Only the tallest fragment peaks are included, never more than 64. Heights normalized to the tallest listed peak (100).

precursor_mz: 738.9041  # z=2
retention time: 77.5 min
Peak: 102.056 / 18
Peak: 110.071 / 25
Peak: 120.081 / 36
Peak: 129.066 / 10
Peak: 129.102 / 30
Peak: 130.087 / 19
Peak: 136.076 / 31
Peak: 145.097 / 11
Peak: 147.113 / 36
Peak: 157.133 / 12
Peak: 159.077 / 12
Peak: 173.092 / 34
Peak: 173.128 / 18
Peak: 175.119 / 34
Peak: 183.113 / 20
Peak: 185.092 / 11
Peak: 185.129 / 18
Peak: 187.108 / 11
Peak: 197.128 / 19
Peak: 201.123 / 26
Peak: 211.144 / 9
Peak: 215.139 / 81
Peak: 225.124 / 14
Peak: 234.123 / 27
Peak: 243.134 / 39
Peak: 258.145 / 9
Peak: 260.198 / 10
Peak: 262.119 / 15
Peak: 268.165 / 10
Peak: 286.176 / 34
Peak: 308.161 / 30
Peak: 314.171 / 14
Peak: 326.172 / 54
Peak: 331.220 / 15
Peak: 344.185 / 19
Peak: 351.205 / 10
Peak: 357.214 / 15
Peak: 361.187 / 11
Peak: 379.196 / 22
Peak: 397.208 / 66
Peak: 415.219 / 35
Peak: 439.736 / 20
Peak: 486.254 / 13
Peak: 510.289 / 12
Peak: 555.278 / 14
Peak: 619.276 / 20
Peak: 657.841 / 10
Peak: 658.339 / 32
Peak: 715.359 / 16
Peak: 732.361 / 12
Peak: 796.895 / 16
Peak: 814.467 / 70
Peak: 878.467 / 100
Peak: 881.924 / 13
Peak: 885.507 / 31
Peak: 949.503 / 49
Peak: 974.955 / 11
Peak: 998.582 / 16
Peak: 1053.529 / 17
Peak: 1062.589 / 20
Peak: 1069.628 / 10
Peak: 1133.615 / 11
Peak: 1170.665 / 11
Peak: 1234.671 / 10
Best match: EITALAPSTM[Oxidation]K[Carboxymethyl]IK
How sure: likely
Peak assignments:
102.056,a1
129.102,y1-H2O
130.087,y1-NH3
145.097,TA-CO internal
147.113,y1
157.133,AL-CO internal
173.092,TA internal
185.092,PS internal
185.129,AL internal
215.139,a2
225.124,b2-H2O
243.134,b2
260.198,y2
268.165,ITA-H2O internal
286.176,ITA internal
326.172,b3-H2O
344.185,b3
357.214,TALA internal
397.208,b4-H2O
415.219,b4
439.736,y7^2+
510.289,b5-H2O
619.276,PSTM[Oxidation]K[Carboxymethyl] internal
732.361,PSTM[Oxidation]K[Carboxymethyl]I internal
814.467,y7-CH4SO
878.467,y7
885.507,y8-CH4SO
949.503,y8
998.582,y9-CH4SO
1062.589,y9
1069.628,y10-CH4SO
1133.615,y10
1234.671,y11

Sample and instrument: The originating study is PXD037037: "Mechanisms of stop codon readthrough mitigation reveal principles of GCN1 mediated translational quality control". Organisms in this study: Caenorhabditis elegans and Homo sapiens. enzyme=trypsin. Data were collected with HCD fragmentation on Q Exactive HF.